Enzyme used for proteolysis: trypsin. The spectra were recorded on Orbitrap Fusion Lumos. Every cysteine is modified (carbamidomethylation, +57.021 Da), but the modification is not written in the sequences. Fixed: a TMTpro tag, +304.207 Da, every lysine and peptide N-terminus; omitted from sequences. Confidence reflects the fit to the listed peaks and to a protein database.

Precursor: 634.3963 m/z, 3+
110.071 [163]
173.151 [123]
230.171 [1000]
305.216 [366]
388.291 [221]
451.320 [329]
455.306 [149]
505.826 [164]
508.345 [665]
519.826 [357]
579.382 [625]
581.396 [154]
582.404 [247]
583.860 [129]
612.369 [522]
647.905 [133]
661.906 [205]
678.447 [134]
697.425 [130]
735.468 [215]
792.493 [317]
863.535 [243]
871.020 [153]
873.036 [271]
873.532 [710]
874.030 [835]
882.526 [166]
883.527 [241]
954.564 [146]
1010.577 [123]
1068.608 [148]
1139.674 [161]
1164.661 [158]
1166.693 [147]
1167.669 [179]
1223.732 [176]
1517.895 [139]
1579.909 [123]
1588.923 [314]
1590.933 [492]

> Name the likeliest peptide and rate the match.
KTAEAGGVAGK (99%)

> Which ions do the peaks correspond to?
y1	451.320
y2	508.345
y3	579.382
y4	678.447
y5	735.468
y6	792.493
y7	863.535
y10	1164.661
b3(2+)	455.306
b4(2+)	519.826
b6	1166.693
b6(2+)	583.860
b7	1223.732
b7(2+)	612.369
b8(2+)	661.906
b9(2+)	697.425
cleaved tag	305.216